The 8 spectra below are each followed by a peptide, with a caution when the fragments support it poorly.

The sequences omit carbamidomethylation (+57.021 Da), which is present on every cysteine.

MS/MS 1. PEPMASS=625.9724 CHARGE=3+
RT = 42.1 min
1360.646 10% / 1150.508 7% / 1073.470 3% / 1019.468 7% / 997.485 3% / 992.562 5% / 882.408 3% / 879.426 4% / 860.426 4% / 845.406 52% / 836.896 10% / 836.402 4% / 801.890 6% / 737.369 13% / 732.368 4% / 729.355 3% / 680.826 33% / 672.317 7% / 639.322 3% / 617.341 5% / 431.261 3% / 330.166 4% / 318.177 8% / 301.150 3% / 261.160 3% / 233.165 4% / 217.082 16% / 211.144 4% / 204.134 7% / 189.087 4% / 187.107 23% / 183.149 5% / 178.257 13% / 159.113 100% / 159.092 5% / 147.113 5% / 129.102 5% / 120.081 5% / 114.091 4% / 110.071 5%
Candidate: no confident match
Precursor neutral mass: 1874.895 Da

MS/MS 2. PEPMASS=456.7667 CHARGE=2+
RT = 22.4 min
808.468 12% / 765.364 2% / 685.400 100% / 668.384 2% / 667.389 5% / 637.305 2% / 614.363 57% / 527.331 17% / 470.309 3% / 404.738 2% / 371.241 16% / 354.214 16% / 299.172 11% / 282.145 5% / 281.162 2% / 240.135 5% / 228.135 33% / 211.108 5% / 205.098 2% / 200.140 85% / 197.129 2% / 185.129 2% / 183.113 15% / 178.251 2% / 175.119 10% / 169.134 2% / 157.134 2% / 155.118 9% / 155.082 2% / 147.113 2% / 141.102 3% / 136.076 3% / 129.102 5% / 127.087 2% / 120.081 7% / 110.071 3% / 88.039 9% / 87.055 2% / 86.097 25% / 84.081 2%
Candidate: NLASGVPVR
Est. probability: 0.99
Precursor neutral mass: 911.519 Da
Specificity: one end was not made by the enzyme
Labelled peaks: immonium L/I = 86.097, a1 = 87.055, int. LA-CO = 157.134, int. VP-CO = 169.134, y1 = 175.119, int. LA = 185.129, int. VP = 197.129, a2 = 200.140, b2-NH3 = 211.108, b2 = 228.135, b3-H2O = 281.162, b3-NH3 = 282.145, b3 = 299.172, y3-NH3 = 354.214, y3 = 371.241, y4 = 470.309, y5 = 527.331, y6 = 614.363, y7-H2O = 667.389, y7 = 685.400

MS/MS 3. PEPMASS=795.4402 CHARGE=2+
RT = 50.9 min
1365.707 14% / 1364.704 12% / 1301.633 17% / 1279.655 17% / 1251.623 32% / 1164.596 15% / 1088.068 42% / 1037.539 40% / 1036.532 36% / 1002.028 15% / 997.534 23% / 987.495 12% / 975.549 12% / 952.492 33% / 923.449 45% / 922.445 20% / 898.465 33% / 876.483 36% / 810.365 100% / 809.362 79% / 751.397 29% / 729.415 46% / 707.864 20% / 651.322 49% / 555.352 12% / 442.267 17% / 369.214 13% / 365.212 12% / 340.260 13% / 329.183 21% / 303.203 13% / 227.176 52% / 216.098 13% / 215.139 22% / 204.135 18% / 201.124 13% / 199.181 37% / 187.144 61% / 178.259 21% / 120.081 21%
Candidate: LLLSQLLPYMENR
Est. probability: 0.80
Precursor neutral mass: 1588.866 Da
Labelled peaks: a2 = 199.181, b2 = 227.176, b3 = 340.260, b5 = 555.352, y6 = 809.362, y7 = 922.445

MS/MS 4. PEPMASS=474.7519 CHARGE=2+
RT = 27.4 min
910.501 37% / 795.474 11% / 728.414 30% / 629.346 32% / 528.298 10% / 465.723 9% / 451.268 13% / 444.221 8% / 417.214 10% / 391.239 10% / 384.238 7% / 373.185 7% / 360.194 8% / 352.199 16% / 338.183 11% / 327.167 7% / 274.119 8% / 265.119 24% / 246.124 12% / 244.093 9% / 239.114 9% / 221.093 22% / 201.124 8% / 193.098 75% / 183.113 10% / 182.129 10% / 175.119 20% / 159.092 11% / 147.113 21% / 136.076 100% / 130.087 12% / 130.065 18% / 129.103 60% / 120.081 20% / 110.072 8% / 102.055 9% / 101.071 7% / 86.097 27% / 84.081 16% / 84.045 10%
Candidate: GYVTHLMK
Est. probability: 0.99
Precursor neutral mass: 947.489 Da
Specificity: one end was not made by the enzyme
Labelled peaks: immonium K-NH3 = 84.081, immonium L/I = 86.097, immonium H = 110.072, y1-H2O = 129.103, y1-NH3 = 130.087, immonium Y = 136.076, y1 = 147.113, int. VT-H2O = 183.113, a2 = 193.098, int. VT = 201.124, b2 = 221.093, int. TH = 239.114, int. VTH = 338.183, int. THL = 352.199, y3 = 391.239, int. VTHL = 451.268, y4 = 528.298, y5 = 629.346, y6 = 728.414

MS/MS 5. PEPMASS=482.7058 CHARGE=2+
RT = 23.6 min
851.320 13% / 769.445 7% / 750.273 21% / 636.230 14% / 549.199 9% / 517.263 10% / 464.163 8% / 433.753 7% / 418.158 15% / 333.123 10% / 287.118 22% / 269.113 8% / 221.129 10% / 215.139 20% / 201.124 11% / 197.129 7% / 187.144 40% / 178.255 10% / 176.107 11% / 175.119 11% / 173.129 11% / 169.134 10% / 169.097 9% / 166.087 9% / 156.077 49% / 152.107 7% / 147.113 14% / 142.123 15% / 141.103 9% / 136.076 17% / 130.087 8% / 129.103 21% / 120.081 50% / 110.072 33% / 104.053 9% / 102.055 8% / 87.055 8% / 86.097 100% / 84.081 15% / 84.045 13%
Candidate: LTNSMMMH
Est. probability: 0.99
Precursor neutral mass: 963.397 Da
Specificity: one end was not made by the enzyme
Labelled peaks: immonium L/I = 86.097, immonium N = 87.055, immonium M = 104.053, immonium H = 110.072, y1 = 156.077, a2 = 187.144, b2-H2O = 197.129, b2 = 215.139, y2 = 287.118, int. NSM = 333.123, y3 = 418.158, int. NSMM = 464.163, y4 = 549.199, y5 = 636.230, y6 = 750.273, y7 = 851.320

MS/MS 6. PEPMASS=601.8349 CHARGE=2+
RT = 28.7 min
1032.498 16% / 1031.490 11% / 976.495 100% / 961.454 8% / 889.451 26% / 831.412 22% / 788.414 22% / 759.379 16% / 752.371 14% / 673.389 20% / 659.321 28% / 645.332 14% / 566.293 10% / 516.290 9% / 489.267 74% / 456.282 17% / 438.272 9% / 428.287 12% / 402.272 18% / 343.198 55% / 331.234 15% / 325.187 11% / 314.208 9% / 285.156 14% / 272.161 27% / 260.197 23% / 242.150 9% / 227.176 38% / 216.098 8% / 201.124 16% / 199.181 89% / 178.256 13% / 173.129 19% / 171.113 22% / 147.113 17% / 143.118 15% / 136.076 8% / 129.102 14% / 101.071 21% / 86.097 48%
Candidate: LLSTDALPSASK
Est. probability: 0.99
Precursor neutral mass: 1201.655 Da
Specificity: one end was not made by the enzyme
Labelled peaks: immonium L/I = 86.097, y1-H2O = 129.102, y1 = 147.113, int. LS-CO = 173.129, a2 = 199.181, int. LS = 201.124, b2 = 227.176, b3 = 314.208, y5 = 489.267, y7 = 673.389, y8 = 788.414, y10 = 976.495

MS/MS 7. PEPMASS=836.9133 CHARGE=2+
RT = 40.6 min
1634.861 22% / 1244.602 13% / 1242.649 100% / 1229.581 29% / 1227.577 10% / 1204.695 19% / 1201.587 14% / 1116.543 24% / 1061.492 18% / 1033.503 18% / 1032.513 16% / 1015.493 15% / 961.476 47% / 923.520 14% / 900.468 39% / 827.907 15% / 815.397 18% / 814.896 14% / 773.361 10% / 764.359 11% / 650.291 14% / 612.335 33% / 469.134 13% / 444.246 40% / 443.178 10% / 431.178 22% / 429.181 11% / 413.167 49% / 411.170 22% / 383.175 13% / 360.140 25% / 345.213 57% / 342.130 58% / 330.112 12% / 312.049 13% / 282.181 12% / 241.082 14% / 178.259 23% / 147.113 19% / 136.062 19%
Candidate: S[Phospho]ETAPLAPTIPAPAEK
Est. probability: 0.50
Precursor neutral mass: 1671.812 Da
Labelled peaks: y1 = 147.113, int. APL = 282.181, y4 = 444.246, b4 = 469.134, y6 = 612.335, precursor-H2O^2 = 827.907, y9 = 923.520, a10 = 1033.503, b10 = 1061.492, a12 = 1201.587, y12 = 1204.695, b12 = 1229.581

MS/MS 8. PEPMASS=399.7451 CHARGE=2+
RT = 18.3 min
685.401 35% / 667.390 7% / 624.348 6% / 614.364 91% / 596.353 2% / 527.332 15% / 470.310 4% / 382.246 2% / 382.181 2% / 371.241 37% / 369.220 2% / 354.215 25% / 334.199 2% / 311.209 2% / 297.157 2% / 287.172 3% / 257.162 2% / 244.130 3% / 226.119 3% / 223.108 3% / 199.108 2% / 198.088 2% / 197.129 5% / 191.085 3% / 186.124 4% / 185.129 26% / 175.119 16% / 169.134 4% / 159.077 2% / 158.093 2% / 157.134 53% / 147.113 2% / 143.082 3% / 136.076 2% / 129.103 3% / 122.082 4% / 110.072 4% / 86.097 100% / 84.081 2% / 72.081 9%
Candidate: LASGVPVR
Est. probability: 0.99
Precursor neutral mass: 797.476 Da
Specificity: one end was not made by the enzyme
Labelled peaks: immonium V = 72.081, immonium L/I = 86.097, a2 = 157.134, y1-NH3 = 158.093, int. AS = 159.077, int. VP-CO = 169.134, y1 = 175.119, b2 = 185.129, int. VP = 197.129, int. SGV-H2O = 226.119, int. SGV = 244.130, y2-NH3 = 257.162, y7-H2O^2 = 334.199, y3-NH3 = 354.215, y3 = 371.241, y4 = 470.310, y5 = 527.332, y6-H2O = 596.353, y6 = 614.364, y7-H2O = 667.390, y7 = 685.401

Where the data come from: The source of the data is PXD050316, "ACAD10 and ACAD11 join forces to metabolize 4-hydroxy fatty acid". Sample organism: Homo sapiens. The study examines how ACAD10 and ACAD11 metabolize 4-hydroxy fatty acids and how ACAD10 is internally cleaved during maturation. This dataset contains proteomic analysis of HA-tagged ACAD10 pulled down from HepG2 cells, used to map the internal cleavage site of ACAD10 by searching with trypsin or GluC (semi-specific) digestion settings. Protease for the digest: trypsin. The instrument in this experiment was Orbitrap Fusion Lumos; ions were fragmented by HCD.